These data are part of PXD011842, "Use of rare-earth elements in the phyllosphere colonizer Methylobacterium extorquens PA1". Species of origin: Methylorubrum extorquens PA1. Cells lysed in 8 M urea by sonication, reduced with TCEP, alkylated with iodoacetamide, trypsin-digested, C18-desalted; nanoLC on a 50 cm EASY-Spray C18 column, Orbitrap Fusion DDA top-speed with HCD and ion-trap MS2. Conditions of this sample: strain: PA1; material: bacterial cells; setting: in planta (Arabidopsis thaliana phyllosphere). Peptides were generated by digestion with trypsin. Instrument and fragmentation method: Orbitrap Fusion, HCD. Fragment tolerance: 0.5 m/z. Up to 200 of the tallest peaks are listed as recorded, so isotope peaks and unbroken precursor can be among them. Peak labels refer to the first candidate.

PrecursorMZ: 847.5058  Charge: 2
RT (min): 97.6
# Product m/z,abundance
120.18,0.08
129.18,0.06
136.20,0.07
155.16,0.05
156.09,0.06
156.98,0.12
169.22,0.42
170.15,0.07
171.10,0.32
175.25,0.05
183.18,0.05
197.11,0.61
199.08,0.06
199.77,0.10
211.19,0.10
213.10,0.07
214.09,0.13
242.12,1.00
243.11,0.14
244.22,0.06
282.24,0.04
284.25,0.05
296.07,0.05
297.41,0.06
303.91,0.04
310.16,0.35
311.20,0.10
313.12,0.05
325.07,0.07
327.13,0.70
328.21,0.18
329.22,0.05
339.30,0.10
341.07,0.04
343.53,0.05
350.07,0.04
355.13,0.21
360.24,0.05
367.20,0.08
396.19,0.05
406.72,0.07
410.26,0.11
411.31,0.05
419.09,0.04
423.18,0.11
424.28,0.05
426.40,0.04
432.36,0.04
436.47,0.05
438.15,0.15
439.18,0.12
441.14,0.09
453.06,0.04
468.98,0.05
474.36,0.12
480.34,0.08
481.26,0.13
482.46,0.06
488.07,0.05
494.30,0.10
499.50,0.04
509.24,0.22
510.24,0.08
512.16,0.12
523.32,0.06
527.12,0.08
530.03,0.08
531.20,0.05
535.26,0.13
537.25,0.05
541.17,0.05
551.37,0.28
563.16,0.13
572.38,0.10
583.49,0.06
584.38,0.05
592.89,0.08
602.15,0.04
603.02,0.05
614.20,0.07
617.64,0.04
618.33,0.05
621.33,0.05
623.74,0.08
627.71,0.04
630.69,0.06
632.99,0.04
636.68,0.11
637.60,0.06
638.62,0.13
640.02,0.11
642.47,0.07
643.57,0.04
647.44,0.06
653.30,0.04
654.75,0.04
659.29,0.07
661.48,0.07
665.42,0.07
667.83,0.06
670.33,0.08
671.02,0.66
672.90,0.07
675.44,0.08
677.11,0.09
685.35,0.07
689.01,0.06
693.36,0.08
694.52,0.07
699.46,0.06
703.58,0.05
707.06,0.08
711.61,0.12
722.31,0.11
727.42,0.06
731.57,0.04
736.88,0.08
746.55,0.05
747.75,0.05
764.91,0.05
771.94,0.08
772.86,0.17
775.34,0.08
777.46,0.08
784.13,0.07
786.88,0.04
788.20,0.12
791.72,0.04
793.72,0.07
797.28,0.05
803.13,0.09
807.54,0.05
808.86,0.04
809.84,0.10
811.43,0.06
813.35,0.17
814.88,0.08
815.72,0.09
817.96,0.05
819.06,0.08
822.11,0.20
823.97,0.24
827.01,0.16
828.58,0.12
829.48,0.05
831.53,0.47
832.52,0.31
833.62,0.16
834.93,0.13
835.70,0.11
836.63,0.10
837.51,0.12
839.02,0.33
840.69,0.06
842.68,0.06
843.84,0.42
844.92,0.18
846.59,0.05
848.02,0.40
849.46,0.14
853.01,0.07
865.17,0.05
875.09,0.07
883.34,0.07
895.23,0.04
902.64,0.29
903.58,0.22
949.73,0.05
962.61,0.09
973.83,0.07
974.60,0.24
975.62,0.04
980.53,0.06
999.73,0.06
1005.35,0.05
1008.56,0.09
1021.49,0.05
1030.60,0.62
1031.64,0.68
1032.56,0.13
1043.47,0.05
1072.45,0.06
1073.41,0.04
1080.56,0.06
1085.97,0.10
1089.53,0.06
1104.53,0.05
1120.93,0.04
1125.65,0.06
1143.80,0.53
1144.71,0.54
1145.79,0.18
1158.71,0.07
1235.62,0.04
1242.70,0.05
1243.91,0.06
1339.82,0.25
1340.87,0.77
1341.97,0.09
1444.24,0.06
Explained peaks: y1 (175.25) | y4 (474.36) | y5 (621.33) | y7 (831.53) | y8 (902.64) | y10 (1030.60) | y11 (1143.80) | y11^2 (572.38) | y12 (1242.70) | y13 (1339.82) | b2 (171.10) | b3 (242.12) | b4 (355.13) | b6 (551.37) | y11-18 (1125.65) | b8-18 (703.58) | a3 (214.09) | imm. F (120.18) | y7 13C (832.52)
Proposed sequence: IGAIPVLGAAPLFVAER (0.99)
Modified residues: none
Mass error: +2.6 ppm
Matched intensity: 21%
Measured neutral mass: 1692.997 Da
Order not shown by the fragments: I1-G2, G8-A9, P11-L12, V14-E16